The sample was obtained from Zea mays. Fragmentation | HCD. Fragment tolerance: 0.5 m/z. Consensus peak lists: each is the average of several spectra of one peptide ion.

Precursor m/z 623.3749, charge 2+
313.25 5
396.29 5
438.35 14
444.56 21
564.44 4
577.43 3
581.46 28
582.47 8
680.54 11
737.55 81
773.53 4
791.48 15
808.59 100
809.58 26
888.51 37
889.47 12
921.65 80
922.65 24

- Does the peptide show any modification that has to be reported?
  The answer is no.

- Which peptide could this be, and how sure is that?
  GAPVLAGVHVAVR (confidence 99%)

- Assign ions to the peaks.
  b5	438.35
y4	444.56
y5-NH3	564.44
y5	581.46
y5 13C	582.47
y6	680.54
y7	737.55
y8-NH3	791.48
y8	808.59
y8 13C	809.58
y9	921.65
y9 13C	922.65

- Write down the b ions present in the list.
  b5.